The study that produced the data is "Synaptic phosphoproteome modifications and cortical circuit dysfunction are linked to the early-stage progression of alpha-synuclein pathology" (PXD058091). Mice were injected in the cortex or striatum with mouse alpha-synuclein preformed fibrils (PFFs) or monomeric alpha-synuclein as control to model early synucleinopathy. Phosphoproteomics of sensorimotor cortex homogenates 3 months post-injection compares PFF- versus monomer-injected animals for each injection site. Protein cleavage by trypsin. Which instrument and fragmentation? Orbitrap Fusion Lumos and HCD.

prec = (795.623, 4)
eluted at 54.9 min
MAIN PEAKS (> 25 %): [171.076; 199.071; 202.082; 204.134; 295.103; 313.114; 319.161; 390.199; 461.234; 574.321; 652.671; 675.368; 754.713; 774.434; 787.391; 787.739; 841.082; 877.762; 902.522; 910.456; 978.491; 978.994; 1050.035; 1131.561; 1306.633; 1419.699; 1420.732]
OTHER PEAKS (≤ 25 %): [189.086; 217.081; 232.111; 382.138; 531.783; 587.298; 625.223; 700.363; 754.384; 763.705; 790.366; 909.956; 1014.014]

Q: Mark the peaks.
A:
204.134  y2
319.161  y3
390.199  y4
461.234  y5
574.321  y6
675.368  y7
774.434  y8
902.522  y9
531.783  y10++
1306.633  y12
1419.699  y13
909.956  y17++
978.491  y18++
652.671  y18+++
1014.014  y19++
754.384  y21+++
787.391  y22+++
217.081  b2
587.298  y11-H2O++
199.071  b2-H2O
313.114  b3-H2O
189.086  a2
202.082  int SN
754.713  y21+++ isotope
910.456  y17++ isotope
978.994  y18++ isotope

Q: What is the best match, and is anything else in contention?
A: ESNSNQC(+57.02)VYAAHNSVVIDEC(+57.02)KVTLAAN(+0.98)GK (very high)

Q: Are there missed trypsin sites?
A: Yes, 1: after K21.

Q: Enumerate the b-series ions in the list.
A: b2.